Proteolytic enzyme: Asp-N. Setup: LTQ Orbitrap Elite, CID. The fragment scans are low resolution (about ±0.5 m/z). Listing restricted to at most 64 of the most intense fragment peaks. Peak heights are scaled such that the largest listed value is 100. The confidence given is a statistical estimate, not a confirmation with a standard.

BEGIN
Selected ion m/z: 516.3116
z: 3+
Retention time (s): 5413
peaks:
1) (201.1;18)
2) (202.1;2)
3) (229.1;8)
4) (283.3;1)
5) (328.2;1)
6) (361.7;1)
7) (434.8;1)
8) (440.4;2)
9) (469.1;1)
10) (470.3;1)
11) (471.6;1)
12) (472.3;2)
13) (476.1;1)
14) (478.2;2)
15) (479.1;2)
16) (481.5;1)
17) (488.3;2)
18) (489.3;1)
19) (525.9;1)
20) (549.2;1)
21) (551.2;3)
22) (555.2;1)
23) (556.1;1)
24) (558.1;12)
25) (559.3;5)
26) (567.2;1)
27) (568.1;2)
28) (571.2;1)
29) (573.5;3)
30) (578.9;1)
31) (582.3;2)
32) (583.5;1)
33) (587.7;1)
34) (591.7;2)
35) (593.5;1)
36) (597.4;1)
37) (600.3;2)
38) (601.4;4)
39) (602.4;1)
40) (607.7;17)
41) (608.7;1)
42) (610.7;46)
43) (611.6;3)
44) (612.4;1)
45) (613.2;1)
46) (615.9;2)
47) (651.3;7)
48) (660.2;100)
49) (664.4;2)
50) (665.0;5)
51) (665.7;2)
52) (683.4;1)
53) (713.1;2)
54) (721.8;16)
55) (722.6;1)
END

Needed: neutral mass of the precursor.
Neutral mass = 3 × (m/z − 1.00728) = 1545.913 Da.

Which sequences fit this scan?
DLVGGKLKKFLELS
Conf.: very high

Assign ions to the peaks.
a2 or y2-H2O 201.1, b2 229.1, y12+++ 440.4, y13+++ 478.2, y11-H2O++ 601.4, y11++ 610.7, y12++ 660.2, b12++ 665.0, b13++ 721.8